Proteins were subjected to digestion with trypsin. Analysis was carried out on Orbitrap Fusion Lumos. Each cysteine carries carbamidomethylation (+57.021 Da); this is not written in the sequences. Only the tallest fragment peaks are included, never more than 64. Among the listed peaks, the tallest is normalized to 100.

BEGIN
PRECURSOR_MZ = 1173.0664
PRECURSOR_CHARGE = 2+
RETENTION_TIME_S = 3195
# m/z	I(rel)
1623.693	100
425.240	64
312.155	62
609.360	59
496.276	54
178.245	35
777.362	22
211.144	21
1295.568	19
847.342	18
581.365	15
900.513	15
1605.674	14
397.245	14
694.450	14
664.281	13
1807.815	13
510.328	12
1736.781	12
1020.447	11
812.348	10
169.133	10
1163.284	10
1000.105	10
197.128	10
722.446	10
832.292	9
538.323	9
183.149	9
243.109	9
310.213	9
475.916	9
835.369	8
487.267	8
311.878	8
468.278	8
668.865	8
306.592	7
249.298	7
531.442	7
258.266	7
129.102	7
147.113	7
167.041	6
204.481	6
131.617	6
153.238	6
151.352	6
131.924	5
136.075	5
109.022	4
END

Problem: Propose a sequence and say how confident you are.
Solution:
1. IPVDIALPCAFQNELSEDDAK [0.99]

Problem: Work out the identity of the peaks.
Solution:
  129.102 y1-H2O
  147.113 y1
  169.133 internal PV-CO
  183.149 a2
  197.128 internal PV
  211.144 b2
  243.109 internal QN
  310.213 b3
  312.155 internal PVD
  397.245 a4
  425.240 b4
  496.276 internal PVDIA
  510.328 a5
  538.323 b5
  581.365 a6
  609.360 b6
  664.281 y6
  694.450 a7
  722.446 b7
  777.362 y7
  812.348 y14(2+)
  1020.447 y9
  1295.568 y11
  1605.674 y14-H2O
  1623.693 y14
  1736.781 y15
  1807.815 y16

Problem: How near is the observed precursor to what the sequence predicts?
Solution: The mass error is -3.2 ppm, as the calculated m/z is 1173.0701.